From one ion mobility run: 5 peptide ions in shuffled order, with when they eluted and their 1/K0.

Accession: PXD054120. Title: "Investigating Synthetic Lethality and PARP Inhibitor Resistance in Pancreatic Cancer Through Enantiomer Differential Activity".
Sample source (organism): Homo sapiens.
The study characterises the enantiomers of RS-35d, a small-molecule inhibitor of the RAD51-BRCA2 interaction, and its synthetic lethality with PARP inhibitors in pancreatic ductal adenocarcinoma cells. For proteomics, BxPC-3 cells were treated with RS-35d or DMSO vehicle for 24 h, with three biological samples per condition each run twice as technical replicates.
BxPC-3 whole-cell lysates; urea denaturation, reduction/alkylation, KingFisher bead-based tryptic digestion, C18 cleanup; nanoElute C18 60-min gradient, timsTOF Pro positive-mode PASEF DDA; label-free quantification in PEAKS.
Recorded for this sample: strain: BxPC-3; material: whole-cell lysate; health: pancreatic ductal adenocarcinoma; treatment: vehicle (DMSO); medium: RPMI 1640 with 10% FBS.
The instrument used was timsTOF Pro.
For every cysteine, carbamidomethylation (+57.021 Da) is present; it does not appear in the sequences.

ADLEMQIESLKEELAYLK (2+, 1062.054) RT 53.4 min; 1/K0 = 1.311
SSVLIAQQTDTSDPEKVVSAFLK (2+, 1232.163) RT 48.2 min; 1/K0 = 1.342
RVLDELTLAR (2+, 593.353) RT 30.1 min; 1/K0 = 0.919
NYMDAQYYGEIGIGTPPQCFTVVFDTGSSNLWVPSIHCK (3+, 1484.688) RT 58.8 min; 1/K0 = 1.227
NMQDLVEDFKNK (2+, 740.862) RT 33.8 min; 1/K0 = 1.049